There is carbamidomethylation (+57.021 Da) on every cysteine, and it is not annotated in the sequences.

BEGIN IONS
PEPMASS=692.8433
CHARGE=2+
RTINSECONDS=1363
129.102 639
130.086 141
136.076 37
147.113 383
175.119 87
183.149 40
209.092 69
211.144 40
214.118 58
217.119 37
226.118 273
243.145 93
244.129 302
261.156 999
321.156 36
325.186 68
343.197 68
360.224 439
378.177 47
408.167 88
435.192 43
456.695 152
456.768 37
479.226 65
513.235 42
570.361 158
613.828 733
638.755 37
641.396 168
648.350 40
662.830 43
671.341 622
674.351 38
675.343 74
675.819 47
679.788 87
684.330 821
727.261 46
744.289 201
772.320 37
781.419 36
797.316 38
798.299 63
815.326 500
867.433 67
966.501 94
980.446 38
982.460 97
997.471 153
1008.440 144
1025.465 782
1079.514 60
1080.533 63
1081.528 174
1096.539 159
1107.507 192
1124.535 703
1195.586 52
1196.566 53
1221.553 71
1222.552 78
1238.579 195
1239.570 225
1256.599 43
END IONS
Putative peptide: (carb)-DGQERDAPIVNK - 0.75; alternatively none of these - 0.25
Labelled peaks:
261.156  y2
684.330  parent-NH3^2+
1025.465  b9
613.828  y11^2+
1124.535  b10
129.102  y1-H2O
815.326  b7
360.224  y3
147.113  y1
244.129  y2-NH3
744.289  b6
1238.579  b11
1107.507  b10-NH3
641.396  y6
1096.539  a10
570.361  y5
997.471  a9
456.695  b8^2+
1008.440  b9-NH3
130.086  y1-NH3
243.145  y2-H2O
408.167  b7^2+
1222.552  b11-NH3 isotope
1221.553  b11-NH3
343.197  y3-NH3
798.299  b7-NH3
214.118  internal VN
727.261  b6-NH3
513.235  b9^2+
211.144  internal PI
183.149  internal PI-CO
797.316  b7-H2O
456.768  y8^2+

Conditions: Sample source (organism): Homo sapiens. Peptides were generated by digestion with trypsin. Frag. method: HCD.